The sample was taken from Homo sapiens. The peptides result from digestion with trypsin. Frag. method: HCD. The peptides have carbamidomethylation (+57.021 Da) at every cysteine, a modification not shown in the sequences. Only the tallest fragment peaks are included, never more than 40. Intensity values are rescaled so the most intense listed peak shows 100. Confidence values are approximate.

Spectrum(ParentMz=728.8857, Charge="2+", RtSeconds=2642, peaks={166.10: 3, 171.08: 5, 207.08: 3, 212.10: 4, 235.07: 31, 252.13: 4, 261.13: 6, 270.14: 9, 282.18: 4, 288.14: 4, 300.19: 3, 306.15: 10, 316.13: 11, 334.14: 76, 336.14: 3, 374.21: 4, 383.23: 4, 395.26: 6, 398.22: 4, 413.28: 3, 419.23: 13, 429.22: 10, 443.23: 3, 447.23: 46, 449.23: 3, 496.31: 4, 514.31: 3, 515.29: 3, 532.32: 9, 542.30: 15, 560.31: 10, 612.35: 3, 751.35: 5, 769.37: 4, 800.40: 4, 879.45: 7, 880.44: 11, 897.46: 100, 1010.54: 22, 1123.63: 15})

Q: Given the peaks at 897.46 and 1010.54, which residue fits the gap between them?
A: The gap comes to 113.08. The residue that fits is leucine or isoleucine (L/I), residue mass 113.08.

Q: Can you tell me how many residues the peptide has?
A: It has 13 residues.

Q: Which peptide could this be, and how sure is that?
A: M[+15.9949]SVIIPGMTLNHK (very high)

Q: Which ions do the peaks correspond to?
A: b2-CH4SO = 171.08, a2 = 207.08, b2 = 235.07, b3-CH4SO = 270.14, SVI-H2O internal = 282.18, SVI internal = 300.19, a3 = 306.15, b3-H2O = 316.13, b3 = 334.14, b4-CH4SO = 383.23, y3 = 398.22, SVII internal = 413.28, a4 = 419.23, b4-H2O = 429.22, b4 = 447.23, b5-CH4SO = 496.31, a5 = 532.32, b5-H2O = 542.30, b5 = 560.31, y5 = 612.35, y7 = 800.40, y8-H2O = 879.45, y8-NH3 = 880.44, y8 = 897.46, y9 = 1010.54, y10 = 1123.63

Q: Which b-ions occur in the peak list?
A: b2, b3, b4 and b5.

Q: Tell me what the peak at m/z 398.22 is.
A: The peak at m/z 398.22 comes from y3, that is, the last 3 residues (NHK), charge 1+.

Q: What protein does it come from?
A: Tubby-related protein 3 (TULP3, O75386), residues 321 to 333.

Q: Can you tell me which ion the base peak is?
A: For m/z 897.46, the assignment is y8: the last 8 residues (PGMTLNHK), charge 1+.